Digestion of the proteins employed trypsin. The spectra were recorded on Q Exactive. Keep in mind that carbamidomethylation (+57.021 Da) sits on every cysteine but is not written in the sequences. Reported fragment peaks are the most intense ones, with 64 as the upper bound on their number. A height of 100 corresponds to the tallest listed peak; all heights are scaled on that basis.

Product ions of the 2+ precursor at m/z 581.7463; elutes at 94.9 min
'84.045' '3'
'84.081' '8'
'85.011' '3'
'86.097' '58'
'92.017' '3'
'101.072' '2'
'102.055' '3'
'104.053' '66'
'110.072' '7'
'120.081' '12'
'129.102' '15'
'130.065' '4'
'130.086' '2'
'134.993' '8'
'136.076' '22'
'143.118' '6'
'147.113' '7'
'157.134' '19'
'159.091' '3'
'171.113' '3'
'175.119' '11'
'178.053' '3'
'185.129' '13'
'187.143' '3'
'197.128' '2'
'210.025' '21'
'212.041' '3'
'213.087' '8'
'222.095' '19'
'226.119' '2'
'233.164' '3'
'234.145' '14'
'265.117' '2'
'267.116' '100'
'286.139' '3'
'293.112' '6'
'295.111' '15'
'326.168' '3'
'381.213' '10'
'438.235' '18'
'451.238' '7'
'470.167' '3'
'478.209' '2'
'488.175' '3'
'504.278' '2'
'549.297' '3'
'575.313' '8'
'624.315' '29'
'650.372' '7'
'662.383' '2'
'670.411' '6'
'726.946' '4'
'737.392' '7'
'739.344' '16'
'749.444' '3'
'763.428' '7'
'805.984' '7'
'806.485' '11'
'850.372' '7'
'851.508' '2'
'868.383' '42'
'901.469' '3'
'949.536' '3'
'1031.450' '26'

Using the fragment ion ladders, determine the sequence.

Precursor neutral mass is 1161.478 Da (m/z 581.7463, charge state 2+).

y ladder (C-terminus first), start = water + proton (19.018):
y1 147.113: +128.095 = K
y2 234.145: +87.032 = S
y3 381.213: +147.068 = F
y4 438.235: +57.022 = G
y5 624.315: +186.080 = W
y6 739.344: +115.029 = D
y7 868.383: +129.039 = E
y8 1031.450: +163.067 = Y
Intact peptide (MH+) less the final y ion: 131.04 = M

The peptide assignment is MYEDWGFSK, for which the calculated mass is 1161.480 Da.

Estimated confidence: secure
Ions assigned: 84.045 is E-H2O immonium | 84.081 is K-NH3 immonium | 102.055 is E immonium | 104.053 is M immonium | 120.081 is F immonium | 129.102 is y1-H2O+ | 130.086 is y1-NH3+ | 136.076 is Y immonium | 147.113 is y1+ | 159.091 is W immonium | 234.145 is y2+ | 265.117 is internal-YE-CO | 267.116 is a2+ | 293.112 is internal-YE | 295.111 is b2+ | 381.213 is y3+ | 438.235 is y4+ | 478.209 is internal-WGFS | 488.175 is internal-EDWG | 624.315 is y5+ | 739.344 is y6+ | 850.372 is y7-H2O+ | 868.383 is y7+ | 1031.450 is y8+